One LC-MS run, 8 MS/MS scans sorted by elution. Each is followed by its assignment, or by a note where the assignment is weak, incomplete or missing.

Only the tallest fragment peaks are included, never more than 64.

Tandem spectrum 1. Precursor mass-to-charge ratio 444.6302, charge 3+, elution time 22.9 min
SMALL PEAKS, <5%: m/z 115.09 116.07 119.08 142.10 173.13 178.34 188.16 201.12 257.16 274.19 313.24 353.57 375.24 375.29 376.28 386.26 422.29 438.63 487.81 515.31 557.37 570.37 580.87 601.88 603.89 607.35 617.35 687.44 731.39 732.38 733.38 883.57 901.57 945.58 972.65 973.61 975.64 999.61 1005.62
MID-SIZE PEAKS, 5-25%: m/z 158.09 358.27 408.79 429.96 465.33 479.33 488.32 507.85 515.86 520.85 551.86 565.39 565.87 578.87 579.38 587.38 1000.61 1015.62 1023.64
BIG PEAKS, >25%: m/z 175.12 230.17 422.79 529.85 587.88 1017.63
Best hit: (tmt)-KK(tmt)EITVR
Confidence in the match: 80%
Also possible: K(tmt)K(tmt)EITVR [10%]
Marked peaks, assuming the first:
mz,ion
158.09,y1-NH3
175.12,y1
230.17,whole tag
257.16,y2-NH3
274.19,y2
358.27,b1
375.24,y3
422.79,b3^2
438.63,parent-H2O^3
479.33,b4^2
487.81,y6^2
488.32,y4
520.85,b5-H2O^2
529.85,b5^2

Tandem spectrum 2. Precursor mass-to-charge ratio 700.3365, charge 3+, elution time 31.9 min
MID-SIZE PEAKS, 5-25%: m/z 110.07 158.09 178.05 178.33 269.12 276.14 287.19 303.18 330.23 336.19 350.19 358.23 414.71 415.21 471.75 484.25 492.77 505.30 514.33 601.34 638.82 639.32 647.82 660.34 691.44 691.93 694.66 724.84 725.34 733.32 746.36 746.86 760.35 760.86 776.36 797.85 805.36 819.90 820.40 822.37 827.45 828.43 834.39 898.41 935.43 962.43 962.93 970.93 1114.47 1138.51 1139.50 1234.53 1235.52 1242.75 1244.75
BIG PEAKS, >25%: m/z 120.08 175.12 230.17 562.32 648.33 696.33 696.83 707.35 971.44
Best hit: (tmt)-GAFGHERYEN(deam)GAFQER with an M+1 precursor
Confidence in the match: 90%
Modified residues: a TMT 6/10/11-plex tag on the N-terminus and deamidation on N10 | Monoisotopic mass: 2096.9867 Da
Marked peaks:
mz,ion
110.07,immonium H
120.08,immonium F
158.09,y1-NH3
175.12,y1
230.17,whole tag
276.14,internal-FQ
287.19,b1
330.23,a2
350.19,b5^2
358.23,b2
414.71,b6^2
415.21,b6^2 isotope
484.25,b7-NH3^2
492.77,b7^2
505.30,b3
562.32,b4
638.82,b9^2
639.32,b9^2 isotope
696.33,b10^2
696.83,b10^2 isotope
707.35,y6
724.84,b11^2
725.34,b11^2 isotope
760.35,b12^2
760.86,b12^2 isotope
822.37,y7
1114.47,y9

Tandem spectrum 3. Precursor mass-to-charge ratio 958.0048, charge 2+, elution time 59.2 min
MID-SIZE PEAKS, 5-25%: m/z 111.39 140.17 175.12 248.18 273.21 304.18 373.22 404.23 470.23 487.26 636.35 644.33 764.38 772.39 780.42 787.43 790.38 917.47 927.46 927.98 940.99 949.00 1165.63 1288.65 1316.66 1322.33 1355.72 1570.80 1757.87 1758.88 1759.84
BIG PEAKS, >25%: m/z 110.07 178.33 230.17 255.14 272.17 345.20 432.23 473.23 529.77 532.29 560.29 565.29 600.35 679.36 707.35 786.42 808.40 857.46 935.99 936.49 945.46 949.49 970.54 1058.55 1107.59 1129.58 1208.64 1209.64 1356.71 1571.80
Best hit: (tmt)-DSQFTHLAWINTPR
Confidence in the match: 99%
Modified residues: a TMT 6/10/11-plex tag on the N-terminus | Monoisotopic mass: 1913.9951 Da | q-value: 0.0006
Marked peaks:
mz,ion
110.07,immonium H
175.12,y1
230.17,whole tag
255.14,y2-NH3
272.17,y2
345.20,b1
373.22,y3
404.23,a2
432.23,b2
470.23,y4-NH3
487.26,y4
529.77,b7^2
532.29,a3
560.29,b3
565.29,b8^2
600.35,y5
679.36,a4
707.35,b4
786.42,y6
808.40,b5
857.46,y7
917.47,a6
927.46,b6-H2O
945.46,b6
949.00,parent-H2O^2
949.49,parent-NH3^2
970.54,y8
1058.55,b7
1107.59,y9
1129.58,b8
1208.64,y10
1209.64,y10 isotope
1355.72,y11
1356.71,y11 isotope
1570.80,y13

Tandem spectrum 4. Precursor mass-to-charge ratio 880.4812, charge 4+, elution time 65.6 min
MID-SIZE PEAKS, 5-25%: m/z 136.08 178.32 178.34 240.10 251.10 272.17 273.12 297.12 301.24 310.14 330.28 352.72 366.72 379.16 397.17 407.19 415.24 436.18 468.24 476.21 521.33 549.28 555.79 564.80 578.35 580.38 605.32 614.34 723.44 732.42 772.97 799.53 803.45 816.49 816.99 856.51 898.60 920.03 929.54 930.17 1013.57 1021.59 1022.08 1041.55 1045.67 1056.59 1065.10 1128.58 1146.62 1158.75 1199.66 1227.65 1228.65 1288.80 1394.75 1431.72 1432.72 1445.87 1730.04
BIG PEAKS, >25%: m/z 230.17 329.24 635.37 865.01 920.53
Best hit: K(tmt)YGGPPPDSVYSGQQPSVGTEIFVGK(tmt)IPR
Confidence in the match: 99%
Modified residues: a TMT 6/10/11-plex tag on K1 and a TMT 6/10/11-plex tag on K26 | Monoisotopic mass: 3517.8975 Da | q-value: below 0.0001
Marked peaks:
mz,ion
136.08,immonium Y
230.17,whole tag
251.10,internal-YS
272.17,y2
273.12,internal-SGQ
310.14,internal-PPD
366.72,b5^2
397.17,internal-PPDS
407.19,internal-PPPD
415.24,b6^2
436.18,internal-YSGQ
521.33,b2
555.79,b9-H2O^2
564.80,b9^2
578.35,b3
605.32,b10-H2O^2
614.34,b10^2
635.37,b4
723.44,y11^2
732.42,b5
772.97,y12^2
799.53,y5
816.49,y13^2
816.99,y13^2 isotope
856.51,y14-NH3^2
865.01,y14^2
898.60,y6
920.03,y15-H2O^2
920.53,y15-NH3^2
1021.59,y17^2
1041.55,b8
1045.67,y7
1056.59,y18-NH3^2
1065.10,y18^2
1128.58,b9
1146.62,y19^2
1158.75,y8
1199.66,a10
1227.65,b10
1228.65,b10 isotope
1445.87,y11

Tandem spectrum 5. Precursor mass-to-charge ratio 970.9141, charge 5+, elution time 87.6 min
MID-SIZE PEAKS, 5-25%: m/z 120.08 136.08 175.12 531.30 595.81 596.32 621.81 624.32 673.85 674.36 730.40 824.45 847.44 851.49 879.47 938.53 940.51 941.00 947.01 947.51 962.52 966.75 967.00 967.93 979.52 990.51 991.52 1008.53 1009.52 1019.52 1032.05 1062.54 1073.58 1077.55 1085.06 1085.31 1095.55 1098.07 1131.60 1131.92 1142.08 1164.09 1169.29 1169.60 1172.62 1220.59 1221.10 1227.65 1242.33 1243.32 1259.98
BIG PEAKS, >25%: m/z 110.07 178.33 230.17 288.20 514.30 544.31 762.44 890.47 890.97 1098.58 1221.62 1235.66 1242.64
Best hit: (tmt)-WQPPLSHN(deam)GVLTGYVLSYHPLDEGGK(tmt)GQLSFNLRDPELR with an M+1 precursor
Confidence in the match: 90%
Modified residues: a TMT 6/10/11-plex tag on the N-terminus, deamidation on N8 and a TMT 6/10/11-plex tag on K26 | Monoisotopic mass: 4848.5393 Da
Marked peaks:
mz,ion
110.07,immonium H
120.08,immonium F
136.08,immonium Y
175.12,y1
230.17,whole tag
288.20,y2
514.30,y4
544.31,b2
595.81,b8^2
596.32,b8^2 isotope
624.32,b9^2
673.85,b10^2
674.36,b10^2 isotope
730.40,b11^2
851.49,b5
890.97,b14^2
938.53,b6
940.51,b15^2
1032.05,b17-NH3^2
1172.62,b8-H2O
1235.66,y20^2

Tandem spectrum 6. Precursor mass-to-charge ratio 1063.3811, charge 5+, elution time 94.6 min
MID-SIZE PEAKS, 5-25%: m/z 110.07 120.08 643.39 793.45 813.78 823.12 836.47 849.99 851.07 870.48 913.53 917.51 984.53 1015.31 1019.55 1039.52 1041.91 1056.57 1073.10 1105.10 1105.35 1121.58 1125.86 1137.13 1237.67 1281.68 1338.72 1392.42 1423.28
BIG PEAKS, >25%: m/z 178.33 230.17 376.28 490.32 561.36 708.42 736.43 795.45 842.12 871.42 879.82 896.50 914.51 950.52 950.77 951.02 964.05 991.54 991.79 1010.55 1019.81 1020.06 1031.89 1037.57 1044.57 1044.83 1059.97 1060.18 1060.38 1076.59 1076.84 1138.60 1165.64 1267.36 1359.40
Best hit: (tmt)-ALENTAVK(tmt)ADNIEVFAQGHGIIQVDK(tmt)AYDYLVQNTSFANK(tmt) with an M+1 precursor
Confidence in the match: 99%
Modified residues: a TMT 6/10/11-plex tag on the N-terminus, a TMT 6/10/11-plex tag on K8, a TMT 6/10/11-plex tag on K26 and a TMT 6/10/11-plex tag on K40 | Monoisotopic mass: 5310.8700 Da | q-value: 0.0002
Marked peaks:
mz,ion
110.07,immonium H
120.08,immonium F
230.17,whole tag
376.28,y1
490.32,y2
561.36,y3
643.39,b8^2
708.42,y4
736.43,b10^2
793.45,b11^2
795.45,y5
823.12,b19^3
842.12,b20^3
849.99,b12^2
879.82,b21^3
896.50,y6
914.51,b13^2
917.51,b22^3
964.05,b14^2
1010.55,y7
1037.57,b15^2
1056.57,y24^3
1073.10,b16^2
1121.58,y8-NH3
1137.13,b17^2
1138.60,y8
1165.64,b18^2
1237.67,y9
1281.68,y18^2
1423.28,y21^2

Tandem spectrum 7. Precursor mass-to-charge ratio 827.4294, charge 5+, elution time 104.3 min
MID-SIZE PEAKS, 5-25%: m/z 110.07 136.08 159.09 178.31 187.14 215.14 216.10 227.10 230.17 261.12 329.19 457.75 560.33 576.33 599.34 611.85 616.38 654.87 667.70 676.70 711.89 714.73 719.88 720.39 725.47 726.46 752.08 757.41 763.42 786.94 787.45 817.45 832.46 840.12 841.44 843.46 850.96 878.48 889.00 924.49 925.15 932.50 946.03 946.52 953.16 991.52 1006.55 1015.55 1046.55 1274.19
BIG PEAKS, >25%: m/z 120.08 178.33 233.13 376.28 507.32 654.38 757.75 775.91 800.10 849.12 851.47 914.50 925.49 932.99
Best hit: (tmt)-K(tmt)ASFEEASNQLIN(deam)HIEQFLDTNETPYFMK(tmt)
Confidence in the match: 50%
Also possible: (tmt)-K(tmt)ASFEEASNQLINHIEQFLDTNETPYFMK(tmt) with an M+1 precursor [25%]; (tmt)-K(tmt)ASFEEASNQLINHIEQFLDTN(deam)ETPYFMK(tmt) [10%]
Marked peaks, assuming the first:
mz,ion
110.07,immonium H
120.08,immonium F
136.08,immonium Y
216.10,internal-TN
230.17,whole tag
233.13,internal-PY-CO
261.12,internal-PY
376.28,y1
457.75,y5^2
507.32,y2
654.38,y3
654.87,b8^2
711.89,b9^2
714.73,b15^3
757.75,b16^3
775.91,b10^2
817.45,y4
832.46,b11^2
889.00,b12^2
914.50,y5
925.49,b20^3
946.52,b13^2
1015.55,y6

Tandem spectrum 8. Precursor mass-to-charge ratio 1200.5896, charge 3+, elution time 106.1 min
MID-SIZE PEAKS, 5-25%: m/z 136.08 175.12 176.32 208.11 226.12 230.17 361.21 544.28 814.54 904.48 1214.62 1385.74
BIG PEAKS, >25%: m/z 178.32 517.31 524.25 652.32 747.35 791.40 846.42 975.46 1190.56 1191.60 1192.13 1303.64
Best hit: (tmt)-EMQEVETNLQEVVFDYLHATAYQN(deam)TALGR
Confidence in the match: 85%
Modified residues: a TMT 6/10/11-plex tag on the N-terminus and deamidation on N24 | Monoisotopic mass: 3598.7453 Da
Marked peaks:
mz,ion
136.08,immonium Y
175.12,y1
230.17,whole tag
517.31,y5
652.32,y12^2
747.35,b4
846.42,b5
975.46,b6
1190.56,b8
1303.64,b9

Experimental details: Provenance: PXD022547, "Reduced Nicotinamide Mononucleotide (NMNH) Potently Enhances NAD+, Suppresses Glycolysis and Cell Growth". Origin (species): Homo sapiens. Cleavage enzyme: trypsin. Acquired on Orbitrap Fusion Lumos with HCD.